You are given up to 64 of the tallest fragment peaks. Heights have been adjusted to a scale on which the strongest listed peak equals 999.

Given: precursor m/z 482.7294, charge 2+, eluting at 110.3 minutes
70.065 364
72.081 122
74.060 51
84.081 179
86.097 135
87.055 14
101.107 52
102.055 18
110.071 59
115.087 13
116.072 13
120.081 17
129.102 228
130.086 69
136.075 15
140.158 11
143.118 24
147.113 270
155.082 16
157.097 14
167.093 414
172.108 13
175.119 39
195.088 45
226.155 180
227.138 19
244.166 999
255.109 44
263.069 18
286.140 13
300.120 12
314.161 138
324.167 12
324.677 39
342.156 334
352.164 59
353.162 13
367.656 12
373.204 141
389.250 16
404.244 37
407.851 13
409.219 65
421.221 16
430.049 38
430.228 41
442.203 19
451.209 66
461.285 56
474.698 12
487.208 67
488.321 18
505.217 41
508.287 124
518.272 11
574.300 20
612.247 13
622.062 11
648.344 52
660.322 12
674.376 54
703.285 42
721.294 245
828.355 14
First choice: [Carbamidomethyl]-HFYTDPK
Confidence: 0.65
Competing matches: H[Carbamidomethyl]FYTDPK (confidence 0.25)
Too few site-determining ions to place the modification firmly.
Peak assignments for the first candidate: Imm-P = 70.065; Imm-T = 74.060; Imm-K-NH3 = 84.081; Imm-K = 101.107; Imm-H = 110.071; Imm-F = 120.081; y(1)-H2O = 129.102; y(1)-NH3 = 130.086; Imm-Y = 136.075; y(1) = 147.113; a(1) = 167.093; b(1) = 195.088; y(2)-H2O = 226.155; y(2)-NH3 = 227.138; y(2) = 244.166; a(2) = 314.161; b(2) = 342.156; b(3)-H2O = 487.208; b(3) = 505.217; b(5)-H2O = 703.285; b(5) = 721.294

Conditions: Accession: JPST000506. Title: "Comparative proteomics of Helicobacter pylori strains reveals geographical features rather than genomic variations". The sample: organism: Helicobacter pylori. Peptides were generated by digestion with trypsin.